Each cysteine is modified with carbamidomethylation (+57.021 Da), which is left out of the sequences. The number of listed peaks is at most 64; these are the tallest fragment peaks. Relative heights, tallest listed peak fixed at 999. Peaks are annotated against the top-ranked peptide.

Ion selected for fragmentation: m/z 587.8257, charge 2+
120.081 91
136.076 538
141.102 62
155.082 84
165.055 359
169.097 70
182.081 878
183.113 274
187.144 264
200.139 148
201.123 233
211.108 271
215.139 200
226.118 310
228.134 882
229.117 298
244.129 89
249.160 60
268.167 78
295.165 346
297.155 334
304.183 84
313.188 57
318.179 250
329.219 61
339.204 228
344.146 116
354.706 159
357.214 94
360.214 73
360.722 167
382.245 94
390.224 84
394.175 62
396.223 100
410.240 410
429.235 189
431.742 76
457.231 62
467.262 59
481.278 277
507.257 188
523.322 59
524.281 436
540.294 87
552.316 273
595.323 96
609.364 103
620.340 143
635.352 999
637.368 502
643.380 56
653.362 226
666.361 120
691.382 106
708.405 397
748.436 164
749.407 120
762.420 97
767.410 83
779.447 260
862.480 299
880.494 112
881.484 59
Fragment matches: y1 (182.081), y2 (295.165), b2 (228.134), b4 (396.223), b6 (524.281), b7 (637.368), b8 (708.405), b9 (779.447), b10 (880.494), b2-17 (211.108), b6-17 (507.257), b7-17 (620.340), b8-17 (691.382), b9-17 (762.420), b10-18 (862.480), a2 (200.139), int. PA-28 (141.102), int. PA (169.097), int. TI-28 (187.144), int. TI (215.139), int. PAG (226.118), int. AAT (244.129), int. PAGA (297.155), int. AGAI (313.188), int. IAAT (357.214), int. PAGAI (410.240), int. PAGAIA (481.278), imm Y (136.076)
Assignment: LNPAGAIAATIY
Assignment confidence: 0.99
Mods: none
Theoretical neutral mass: 1173.6394 Da
Precursor error: -2.1 ppm
Share of listed intensity explained: 58%
Backbone bonds with an ion: 8 of 11
Protein match: SspA (sspA, C5H8J4)
Location: 280-291
Organism: Aspergillus oryzae
Neutral mass: 1173.637 Da
Termini: one end was not made by the enzyme
Order not shown by the fragments: L1-N2, P3-A4, G5-A6

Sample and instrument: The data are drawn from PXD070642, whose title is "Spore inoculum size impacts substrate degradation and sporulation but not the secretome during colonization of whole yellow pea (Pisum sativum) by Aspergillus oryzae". Organisms in this study: Lathyrus oleraceus and Aspergillus oryzae RIB40. Experimental condition: material: aqueous extract of colonized pea; time: 7 days; medium: whole yellow pea (solid-state fermentation). Digestion of the proteins employed trypsin. Recorded on Orbitrap Exploris 480.